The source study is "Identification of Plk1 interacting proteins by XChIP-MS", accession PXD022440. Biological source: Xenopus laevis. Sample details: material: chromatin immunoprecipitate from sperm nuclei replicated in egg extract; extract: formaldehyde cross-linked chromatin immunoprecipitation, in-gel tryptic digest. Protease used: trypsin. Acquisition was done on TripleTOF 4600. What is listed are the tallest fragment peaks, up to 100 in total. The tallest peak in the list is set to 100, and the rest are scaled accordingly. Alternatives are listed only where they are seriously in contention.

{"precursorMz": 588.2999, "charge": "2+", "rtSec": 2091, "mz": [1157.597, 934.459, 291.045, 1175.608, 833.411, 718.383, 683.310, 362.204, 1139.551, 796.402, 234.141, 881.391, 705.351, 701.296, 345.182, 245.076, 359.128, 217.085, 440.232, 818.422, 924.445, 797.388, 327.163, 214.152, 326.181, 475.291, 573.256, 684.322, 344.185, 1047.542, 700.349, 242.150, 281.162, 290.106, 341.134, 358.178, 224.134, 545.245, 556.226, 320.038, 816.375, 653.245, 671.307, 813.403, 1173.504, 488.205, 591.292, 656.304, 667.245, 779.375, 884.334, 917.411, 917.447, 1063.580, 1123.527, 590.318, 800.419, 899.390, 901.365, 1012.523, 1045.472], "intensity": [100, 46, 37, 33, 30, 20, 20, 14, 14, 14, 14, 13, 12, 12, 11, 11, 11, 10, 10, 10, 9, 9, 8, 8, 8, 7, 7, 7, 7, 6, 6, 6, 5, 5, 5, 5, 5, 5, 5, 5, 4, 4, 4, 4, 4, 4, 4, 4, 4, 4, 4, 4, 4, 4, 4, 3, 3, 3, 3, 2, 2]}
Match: QLTDENIQSK [99%]
Modifications: none; Molecular formula: C48H82N14O20; Error: +1.9 ppm; Bonds covered: 7 of 9; Source protein: Electron transfer flavoprotein-ubiquinone oxidoreductase (etfdh.L, Q641E0); Stretches of unproven order: E5-N6, S9-K10
What each peak is: 214.152 (a_2); 234.141 (y_2); 242.150 (b_2); 345.182 (y_3-NH3); 362.204 (y_3); 475.291 (y_4); 683.310 (b_6-H2O); 700.349 (y_6-H2O); 701.296 (b_6); 718.383 (y_6); 796.402 (b_7-H2O); 797.388 (b_7-NH3); 816.375 (y_7-NH3); 833.411 (y_7); 917.411 (y_8-NH3); 924.445 (b_8-H2O); 934.459 (y_8); 1047.542 (y_9)